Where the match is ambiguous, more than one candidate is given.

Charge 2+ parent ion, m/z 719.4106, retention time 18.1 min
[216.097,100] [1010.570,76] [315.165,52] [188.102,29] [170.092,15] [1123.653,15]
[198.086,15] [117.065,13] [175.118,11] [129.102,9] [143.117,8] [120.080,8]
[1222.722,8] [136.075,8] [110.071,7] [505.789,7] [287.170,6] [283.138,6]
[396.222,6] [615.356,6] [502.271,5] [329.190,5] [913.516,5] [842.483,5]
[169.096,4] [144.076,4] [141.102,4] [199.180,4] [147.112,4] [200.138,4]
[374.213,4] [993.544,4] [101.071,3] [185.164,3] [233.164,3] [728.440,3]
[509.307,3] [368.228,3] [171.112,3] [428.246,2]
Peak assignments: 175.118 y1, 374.213 y3, 502.271 y4, 615.356 y5, 728.440 y6, 842.483 y7, 913.516 y8, 1010.570 y9, 505.789 y9 2+, 1123.653 y10, 1222.722 y11, 216.097 b2, 315.165 b3, 428.246 b4, 993.544 y9-NH3, 198.086 b2-H2O, 117.065 a1, 188.102 a2, 287.170 a3, 141.102 internal PA-CO, 143.117 internal AV-CO, 169.096 internal PA, 171.112 internal AV, 283.138 internal PAN, 396.222 internal LPAN, 509.307 internal PANLI, 101.071 Q immonium
Top candidate: [Carbamidomethyl]-SAVLPANLIQAQR
Confidence: 70%
Alternative assignments: none found

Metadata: The protease here was trypsin. How were the spectra acquired? On Q Exactive HF, using HCD.